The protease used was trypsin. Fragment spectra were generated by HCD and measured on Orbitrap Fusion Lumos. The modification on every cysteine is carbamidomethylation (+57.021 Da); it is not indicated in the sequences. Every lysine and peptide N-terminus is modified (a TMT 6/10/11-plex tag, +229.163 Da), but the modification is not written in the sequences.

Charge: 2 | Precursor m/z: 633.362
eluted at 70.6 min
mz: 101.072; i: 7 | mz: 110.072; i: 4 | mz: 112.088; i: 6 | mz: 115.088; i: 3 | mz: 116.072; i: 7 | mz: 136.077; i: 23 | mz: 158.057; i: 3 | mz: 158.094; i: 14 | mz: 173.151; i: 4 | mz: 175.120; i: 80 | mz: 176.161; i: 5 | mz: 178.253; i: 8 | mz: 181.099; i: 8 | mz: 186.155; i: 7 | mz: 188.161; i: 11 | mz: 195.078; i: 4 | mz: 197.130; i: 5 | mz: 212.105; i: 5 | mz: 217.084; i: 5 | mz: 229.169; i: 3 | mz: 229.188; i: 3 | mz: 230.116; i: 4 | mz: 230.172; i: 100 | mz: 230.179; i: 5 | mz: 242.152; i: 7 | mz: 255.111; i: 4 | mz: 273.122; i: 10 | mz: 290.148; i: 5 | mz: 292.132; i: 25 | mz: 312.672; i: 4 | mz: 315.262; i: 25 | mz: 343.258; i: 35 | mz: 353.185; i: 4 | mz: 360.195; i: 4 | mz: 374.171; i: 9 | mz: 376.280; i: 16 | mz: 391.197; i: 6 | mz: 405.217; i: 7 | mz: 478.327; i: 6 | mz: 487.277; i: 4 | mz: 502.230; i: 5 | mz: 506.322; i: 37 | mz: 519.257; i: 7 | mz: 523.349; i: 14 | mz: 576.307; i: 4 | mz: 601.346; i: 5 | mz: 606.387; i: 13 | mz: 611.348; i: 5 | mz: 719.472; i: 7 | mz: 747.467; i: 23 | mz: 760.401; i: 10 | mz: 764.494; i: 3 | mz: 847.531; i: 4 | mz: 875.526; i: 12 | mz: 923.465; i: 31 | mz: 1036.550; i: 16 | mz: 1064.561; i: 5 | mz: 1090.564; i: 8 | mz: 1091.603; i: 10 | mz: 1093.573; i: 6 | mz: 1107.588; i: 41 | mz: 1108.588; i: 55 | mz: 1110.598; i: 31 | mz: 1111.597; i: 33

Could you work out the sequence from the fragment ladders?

Given a precursor m/z of 633.362 and a charge of 2+, the neutral mass equals 1264.709 Da.

The y ladder begins at 19.018 (water plus a proton) and is read from the C-terminus:
y1 175.120: +156.102 = R
y2 290.148: +115.028 = D
y3 391.197: +101.049 = T
y4 519.257: +128.060 = Q
y6 760.401: +241.144 = possibly L/I + Q (order not shown)
y7 923.465: +163.064 = Y
MH+ minus the last y ion: 342.25 = L/I with the terminal +229.16

b series, N-terminal end first, starting from the mass of a proton (1.007):
b1 343.258: +342.251 = L/I with the terminal +229.16
b2 506.322: +163.064 = Y
b4 747.467: +241.145 = possibly L/I + Q (order not shown)
b5 875.526: +128.059 = Q
b7 1091.603: +216.077 = possibly D + T, or E + S (order not shown)
From the last b ion up to MH+ less water: 156.10 = R

So far the sequence reads LY<gap 241.145>QTDR, with masses in place of the unread parts. I and L are not distinguished.

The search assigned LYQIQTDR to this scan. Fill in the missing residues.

241.145 Da is QI, whose residues add up to 241.143.
The peptide's calculated mass is 1264.698 Da.

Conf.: very strong
Fragment annotation: 175.120 y1, 290.148 y2, 391.197 y3, 519.257 y4, 760.401 y6, 923.465 y7, 343.258 b1, 506.322 b2, 747.467 b4, 875.526 b5, 1091.603 b7, 158.094 y1-NH3, 273.122 y2-NH3, 374.171 y3-NH3, 502.230 y4-NH3, 315.262 a1, 478.327 a2, 606.387 a3, 719.472 a4, 847.531 a5, 212.105 internal QT-H2O, 217.084 internal TD, 230.116 internal QT, 242.152 internal QI, 292.132 internal YQ, 405.217 internal YQI, 101.072 imm. Q, 112.088 imm. R-NH3, 136.077 imm. Y, 230.172 whole tag